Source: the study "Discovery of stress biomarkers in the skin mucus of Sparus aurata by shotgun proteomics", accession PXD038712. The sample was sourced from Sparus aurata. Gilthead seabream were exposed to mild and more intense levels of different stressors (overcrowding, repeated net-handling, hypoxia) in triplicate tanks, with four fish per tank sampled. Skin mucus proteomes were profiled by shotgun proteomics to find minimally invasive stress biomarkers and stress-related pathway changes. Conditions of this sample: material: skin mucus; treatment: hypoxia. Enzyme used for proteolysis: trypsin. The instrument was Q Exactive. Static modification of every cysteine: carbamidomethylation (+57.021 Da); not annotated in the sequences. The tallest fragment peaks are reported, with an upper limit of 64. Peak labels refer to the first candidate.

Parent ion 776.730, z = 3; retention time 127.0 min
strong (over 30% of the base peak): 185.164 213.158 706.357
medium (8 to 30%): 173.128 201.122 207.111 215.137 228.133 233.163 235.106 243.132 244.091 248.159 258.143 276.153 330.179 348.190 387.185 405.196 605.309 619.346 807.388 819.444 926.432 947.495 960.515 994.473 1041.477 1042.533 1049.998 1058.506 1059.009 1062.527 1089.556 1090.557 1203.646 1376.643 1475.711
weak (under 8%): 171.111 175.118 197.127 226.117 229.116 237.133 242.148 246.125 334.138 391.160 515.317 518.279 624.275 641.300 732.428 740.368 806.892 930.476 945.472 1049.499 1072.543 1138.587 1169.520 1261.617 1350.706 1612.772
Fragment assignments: y2 at 276.15, y3 at 405.20, y4 at 518.28, y5 at 605.31, y6 at 706.36, y7 at 819.44, y8 at 947.50, y9 at 1062.53, y11 at 1261.62, y12 at 1376.64, y13 at 1475.71, y14 at 1612.77, y14(2+) at 806.89, y17(2+) at 994.47, y18(2+) at 1058.51, b2 at 213.16, b10 at 1138.59, y2-H2O at 258.14, y3-H2O at 387.19, y8-NH3 at 930.48, y18-H2O(2+) at 1049.50, y18-NH3(2+) at 1050.00, a2 at 185.16, int(SL-CO) at 173.13, int(LT-H2O) at 197.13, int(SL) at 201.12, int(LT) at 215.14, int(VQ) at 228.13, int(HV) at 237.13, int(QL) at 242.15, int(LE) at 243.13, int(QD) at 244.09, int(QDF) at 391.16, y14(2+) isotope at 807.39, y18(2+) isotope at 1059.01
Likeliest peptide: LVQDFLHVDAQDQLTSLEEK
Posterior probability: 0.99
Chemical formula: C102H162N26O36 | Cleavages seen: 15 of 19 | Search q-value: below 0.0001 | Source protein: DNA (cytosine-5)-methyltransferase (DNMT1, A0A671WWL9) | Organism: Sparus aurata